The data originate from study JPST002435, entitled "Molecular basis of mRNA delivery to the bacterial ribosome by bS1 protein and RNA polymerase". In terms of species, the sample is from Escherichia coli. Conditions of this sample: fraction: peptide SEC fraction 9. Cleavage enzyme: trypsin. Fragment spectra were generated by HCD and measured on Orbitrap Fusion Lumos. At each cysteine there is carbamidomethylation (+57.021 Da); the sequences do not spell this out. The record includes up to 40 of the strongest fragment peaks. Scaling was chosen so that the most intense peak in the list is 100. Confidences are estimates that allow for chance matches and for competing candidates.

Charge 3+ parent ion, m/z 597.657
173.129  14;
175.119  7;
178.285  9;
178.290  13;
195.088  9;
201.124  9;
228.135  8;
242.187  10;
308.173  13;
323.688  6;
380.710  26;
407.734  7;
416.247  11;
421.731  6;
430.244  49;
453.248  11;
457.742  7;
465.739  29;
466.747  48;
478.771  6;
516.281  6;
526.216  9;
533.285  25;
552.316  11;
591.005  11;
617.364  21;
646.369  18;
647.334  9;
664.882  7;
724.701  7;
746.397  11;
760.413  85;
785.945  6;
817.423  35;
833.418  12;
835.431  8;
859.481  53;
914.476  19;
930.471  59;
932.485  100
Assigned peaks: 175.119 [y1] | 195.088 [b2] | 228.135 [internal-LN] | 308.173 [b3] | 323.688 [b7 2+] | 380.710 [b8 2+] | 421.731 [b9-NH3 2+] | 430.244 [b9 2+] | 453.248 [internal-PGALN] | 457.742 [y7-H2O 2+] | 466.747 [y7 2+] | 478.771 [b10 2+] | 516.281 [y8 2+] | 533.285 [b6] | 552.316 [internal-PGALNV] | 617.364 [y5] | 646.369 [b7] | 760.413 [b8] | 817.423 [y6-H2O] | 835.431 [y6] | 859.481 [b9] | 914.476 [y7-H2O] | 932.485 [y7]
Candidate: GHIPGALNVPW(diox)TELVR
Est. probability: 0.90
Lower-ranked matches: none in contention
Mods: dioxidation on W11
Chemical formula: C81H127N23O23
Calculated mass: 1789.9475 Da
Matched intensity: 71%
Bond coverage: 9 of 15
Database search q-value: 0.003
Neutral mass: 1789.949 Da
Order not fixed by the main ion series: G1-H2, P4-A6, T12-V15